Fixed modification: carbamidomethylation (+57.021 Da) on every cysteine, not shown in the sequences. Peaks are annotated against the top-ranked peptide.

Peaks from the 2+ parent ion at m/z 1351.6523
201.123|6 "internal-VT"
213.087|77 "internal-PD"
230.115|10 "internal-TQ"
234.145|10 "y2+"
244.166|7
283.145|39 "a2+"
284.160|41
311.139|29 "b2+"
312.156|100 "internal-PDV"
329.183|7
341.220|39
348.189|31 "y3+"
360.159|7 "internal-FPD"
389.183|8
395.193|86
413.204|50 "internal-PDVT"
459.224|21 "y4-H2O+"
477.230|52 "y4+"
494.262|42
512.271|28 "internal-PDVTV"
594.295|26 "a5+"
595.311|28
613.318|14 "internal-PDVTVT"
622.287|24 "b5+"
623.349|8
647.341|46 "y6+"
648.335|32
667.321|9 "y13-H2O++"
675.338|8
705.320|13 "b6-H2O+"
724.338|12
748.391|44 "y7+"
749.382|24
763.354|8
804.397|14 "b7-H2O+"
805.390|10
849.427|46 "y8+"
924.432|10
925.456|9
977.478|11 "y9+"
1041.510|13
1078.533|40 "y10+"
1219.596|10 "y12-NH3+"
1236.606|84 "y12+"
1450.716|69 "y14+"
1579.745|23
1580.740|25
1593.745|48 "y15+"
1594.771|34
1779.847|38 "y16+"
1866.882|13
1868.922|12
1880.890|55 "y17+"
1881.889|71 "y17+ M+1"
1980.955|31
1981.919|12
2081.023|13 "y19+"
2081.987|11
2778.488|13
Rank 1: YFPDVTVTWE[+14.0157]VDGTTQTTGIENSK - highly likely, 85%; or none of these - less likely, 15%
Modified residues: methylation on E10; Chemical formula: C120H180N28O43; Calculated mass: 2701.2759 Da; Precursor mass error: +5.2 ppm; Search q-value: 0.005

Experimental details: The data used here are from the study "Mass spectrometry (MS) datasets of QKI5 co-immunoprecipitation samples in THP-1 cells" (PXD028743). Species of origin: Homo sapiens. Nuclei isolated by subcellular fractionation, lysed in RIPA buffer, immunoprecipitated with anti-QKI5 or IgG plus protein A beads; eluates run on SDS-PAGE, bands excised, in-gel trypsin digestion, desalting; LC-MS/MS on Q Exactive. Recorded for this sample: strain: THP-1; material: nuclear lysate; treatment: anti-QKI5 immunoprecipitation. The protein sample was treated with trypsin for digestion. The mass spectrometer used was Q Exactive, with HCD as the fragmentation method.